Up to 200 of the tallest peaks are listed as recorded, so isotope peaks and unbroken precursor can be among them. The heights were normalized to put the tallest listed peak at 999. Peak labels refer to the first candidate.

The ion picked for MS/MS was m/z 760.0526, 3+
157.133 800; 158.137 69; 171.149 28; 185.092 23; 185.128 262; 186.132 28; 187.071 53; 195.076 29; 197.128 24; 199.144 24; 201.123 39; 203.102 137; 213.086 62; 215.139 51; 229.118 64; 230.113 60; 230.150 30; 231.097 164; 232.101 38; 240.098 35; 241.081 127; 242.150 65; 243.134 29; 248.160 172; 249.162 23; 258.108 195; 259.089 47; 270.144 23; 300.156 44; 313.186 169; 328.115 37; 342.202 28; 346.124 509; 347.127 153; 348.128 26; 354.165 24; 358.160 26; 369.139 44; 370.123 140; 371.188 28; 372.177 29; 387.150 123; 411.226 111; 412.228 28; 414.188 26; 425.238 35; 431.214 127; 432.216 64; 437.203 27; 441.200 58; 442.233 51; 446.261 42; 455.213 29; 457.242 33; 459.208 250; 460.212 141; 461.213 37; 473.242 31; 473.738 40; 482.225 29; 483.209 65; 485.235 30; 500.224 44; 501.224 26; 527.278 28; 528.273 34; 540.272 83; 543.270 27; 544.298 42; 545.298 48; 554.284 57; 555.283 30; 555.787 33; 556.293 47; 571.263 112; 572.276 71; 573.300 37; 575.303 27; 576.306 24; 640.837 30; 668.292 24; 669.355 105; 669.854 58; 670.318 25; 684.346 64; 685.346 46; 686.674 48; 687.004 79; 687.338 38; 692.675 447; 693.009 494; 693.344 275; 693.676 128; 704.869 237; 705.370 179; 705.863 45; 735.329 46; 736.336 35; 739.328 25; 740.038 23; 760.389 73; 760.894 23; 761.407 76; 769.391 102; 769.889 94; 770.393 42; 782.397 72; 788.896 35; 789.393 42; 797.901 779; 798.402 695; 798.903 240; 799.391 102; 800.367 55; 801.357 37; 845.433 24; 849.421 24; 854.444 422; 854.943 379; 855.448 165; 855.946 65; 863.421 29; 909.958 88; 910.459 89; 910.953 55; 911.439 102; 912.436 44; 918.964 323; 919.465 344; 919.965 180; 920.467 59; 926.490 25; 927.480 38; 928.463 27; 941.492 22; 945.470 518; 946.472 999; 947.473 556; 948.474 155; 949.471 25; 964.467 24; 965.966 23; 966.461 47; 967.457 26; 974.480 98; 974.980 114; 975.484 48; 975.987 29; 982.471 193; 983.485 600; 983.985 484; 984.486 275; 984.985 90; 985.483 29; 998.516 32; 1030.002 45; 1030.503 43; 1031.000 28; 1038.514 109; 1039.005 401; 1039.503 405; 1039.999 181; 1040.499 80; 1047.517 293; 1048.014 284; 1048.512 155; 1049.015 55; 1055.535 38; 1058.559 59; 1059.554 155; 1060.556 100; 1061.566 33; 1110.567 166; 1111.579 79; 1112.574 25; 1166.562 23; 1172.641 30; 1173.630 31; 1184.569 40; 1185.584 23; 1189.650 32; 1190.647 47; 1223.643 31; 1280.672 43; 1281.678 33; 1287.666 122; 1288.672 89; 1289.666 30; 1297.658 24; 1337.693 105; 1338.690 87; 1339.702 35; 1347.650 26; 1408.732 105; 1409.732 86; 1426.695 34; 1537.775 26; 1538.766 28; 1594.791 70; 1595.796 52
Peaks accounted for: y(2) +TK 248.160, y(3) +Y 411.226, y(4) +E 540.272, y(6) +IE 782.397, y(7) +E 911.439, y(8) +A 982.471, y(9) +K 1110.567, y(9)++ 555.787, y(10) +I 1223.643, y(11) +G 1280.672, y(11)++ 640.837, y(12) +G 1337.693, y(12)++ 669.355, y(13) +A 1408.732, y(13)++ 704.869, y(14) +E 1537.775, y(14)++ 769.391, y(15) +G 1594.791, y(15)++ 797.901, y(16)++ +L 854.444, y(17)++ +E 918.964, y(18)++ +E 983.485, y(19)++ +Q 1047.517, b(2) +AI 185.128, b(3) +Q 313.186, b(4) +E 442.233, y(2)-H2O 230.150, y(8)-H2O 964.467, y(15)-H2O++ 788.896, y(15)-NH3++ 789.393, y(16)-H2O++ 845.433, y(17)-H2O++ 909.958, y(18)-H2O++ 974.480, y(19)-H2O++ 1038.514, y(19)-NH3++ 1039.005, a(2) 157.133, internal GE 187.071, internal EL-CO 215.139, internal QE-CO 230.113, internal QE-H2O 240.098, internal IQ 242.150, internal EL 243.134, internal QE 258.108, internal ELG 300.156, internal EEL-H2O 354.165, internal QEE-H2O 369.139, internal EEL 372.177, internal QEE 387.150, a(2) isotope 158.137, b(2) isotope 186.132, y(2) isotope 249.162, y(3) isotope 412.228, y(12)++ isotope 669.854, y(13)++ isotope 705.370, y(14)++ isotope 769.889, y(14)++ 2nd isotope 770.393, y(15)++ isotope 798.402, y(15)++ 2nd isotope 798.903, y(16)++ isotope 854.943, y(16)++ 2nd isotope 855.448, y(16)++ 3rd isotope 855.946, y(17)-H2O++ isotope 910.459, y(17)-H2O++ 2nd isotope 910.953, y(7) isotope 912.436, y(17)++ isotope 919.465, y(17)++ 2nd isotope 919.965, y(17)++ 3rd isotope 920.467, y(18)-H2O++ isotope 974.980, y(18)-H2O++ 2nd isotope 975.484, y(18)-H2O++ 3rd isotope 975.987, y(18)++ isotope 983.985, y(18)++ 2nd isotope 984.486, y(18)++ 3rd isotope 984.985, y(19)-NH3++ isotope 1039.503, y(19)-NH3++ 2nd isotope 1039.999, y(19)-NH3++ 3rd isotope 1040.499, y(19)++ isotope 1048.014, y(19)++ 2nd isotope 1048.512, y(19)++ 3rd isotope 1049.015, y(9) isotope 1111.579, y(9) 2nd isotope 1112.574, y(11) isotope 1281.678, y(12) isotope 1338.690, y(12) 2nd isotope 1339.702, y(13) isotope 1409.732, y(14) isotope 1538.766, y(15) isotope 1595.796
Interpretation: AIQEELGEAGGIKAEIEEYTK, near certain
Modified residues: none
Molecular formula: C99H160N24O37
Calculated monoisotopic mass: 2277.1376 Da
Explained intensity: 57%
Bond coverage: 17 of 20
Protein: Lon protease (lon, O66605)
Probable second peptide in the scan: TEDLLPLC(+57.02)EALDK, charge 2, m/z 758.88; its peaks: b(2) 231.097, b(3) 346.124, y(4) 446.261, b(4) 459.208, y(5) 575.303, y(6) 735.329, y(8) 945.470, y(9) 1058.559

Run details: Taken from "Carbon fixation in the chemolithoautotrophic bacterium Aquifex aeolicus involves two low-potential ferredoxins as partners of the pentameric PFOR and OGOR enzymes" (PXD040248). Species: Aquifex aeolicus. Sample conditions: strain: VF5; material: cells; medium: SME mineral medium with H2/CO2 and thiosulfate; time: late exponential phase; extract: soluble fraction. Proteins were subjected to digestion with trypsin. The instrument was Q Exactive, and the fragmentation method was HCD.